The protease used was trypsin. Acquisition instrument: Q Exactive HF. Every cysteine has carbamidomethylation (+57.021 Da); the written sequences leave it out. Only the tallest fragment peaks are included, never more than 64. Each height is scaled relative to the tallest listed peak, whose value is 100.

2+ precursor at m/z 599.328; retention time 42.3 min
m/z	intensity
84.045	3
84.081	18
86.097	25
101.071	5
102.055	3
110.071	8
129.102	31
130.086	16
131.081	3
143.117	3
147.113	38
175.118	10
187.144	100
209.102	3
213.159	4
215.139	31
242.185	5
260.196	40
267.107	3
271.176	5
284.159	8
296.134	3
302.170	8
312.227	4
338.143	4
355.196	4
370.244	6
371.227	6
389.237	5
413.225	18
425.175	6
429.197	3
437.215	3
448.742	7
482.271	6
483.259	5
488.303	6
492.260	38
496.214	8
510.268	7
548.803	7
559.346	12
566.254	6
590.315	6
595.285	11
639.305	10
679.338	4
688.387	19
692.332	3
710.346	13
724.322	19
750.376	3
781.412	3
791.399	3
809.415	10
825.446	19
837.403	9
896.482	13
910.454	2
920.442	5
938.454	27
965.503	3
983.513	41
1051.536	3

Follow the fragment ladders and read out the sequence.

The precursor appears at m/z 599.328 with charge 2+; its neutral mass is 1196.641 Da.

y series (read from the C-terminus; start 19.018, water plus a proton):
y1 147.113: +128.095 = K
y2 260.196: +113.083 = L/I
y3 389.237: +129.041 = E
y4 488.303: +99.066 = V
y5 559.346: +71.043 = A
y6 688.387: +129.041 = E
y7 825.446: +137.059 = H
y8 896.482: +71.036 = A
y9 983.513: +87.031 = S
From the last y ion to the whole peptide (MH+): 214.14 = a gap that fits L/I + T (order open)

Starting from a proton (1.007), the b series reads from the N-terminus:
b2 215.139: +214.132 = a gap that fits L/I + T (order open)
b3 302.170: +87.031 = S
b5 510.268: +208.098 = a gap that fits A + H (order open)
b6 639.305: +129.037 = E
b7 710.346: +71.041 = A
b8 809.415: +99.069 = V
b9 938.454: +129.039 = E
b10 1051.536: +113.082 = L/I
From the last b ion to the whole peptide (MH+ - H2O): 128.10 = K

What the steps support is <214.132>SAHEAVELK; they leave the rest open. L is written for L/I.

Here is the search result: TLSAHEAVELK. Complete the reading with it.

214.132 = TL (calculated 214.132)
The whole peptide comes to 1196.640 Da, against 1196.641 measured.

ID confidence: secure, 99%
Fragment annotation: 84.045 (Imm-E-H2O); 84.081 (Imm-K-NH3); 86.097 (Imm-L/I); 102.055 (Imm-E); 110.071 (Imm-H); 129.102 (y1-H2O); 130.086 (y1-NH3); 147.113 (y1); 187.144 (a2); 209.102 (internal AH); 215.139 (b2); 242.185 (y2-H2O); 260.196 (y2); 267.107 (internal HE); 284.159 (b3-H2O); 296.134 (internal SAH); 302.170 (b3); 338.143 (internal AHE); 355.196 (b4-H2O); 371.227 (y3-H2O); 389.237 (y3); 413.225 (y7²⁺); 425.175 (internal SAHE); 429.197 (internal EAVE); 437.215 (internal HEAV); 448.742 (y8²⁺); 482.271 (a5); 483.259 (y9-H2O²⁺); 488.303 (y4); 492.260 (y9²⁺); 510.268 (b5); 548.803 (y10²⁺); 559.346 (y5); 590.315 (p-H2O²⁺); 639.305 (b6); 688.387 (y6); 692.332 (b7-H2O); 710.346 (b7); 791.399 (b8-H2O); 809.415 (b8); 825.446 (y7); 896.482 (y8); 910.454 (a9); 920.442 (b9-H2O); 938.454 (b9); 965.503 (y9-H2O); 983.513 (y9); 1051.536 (b10)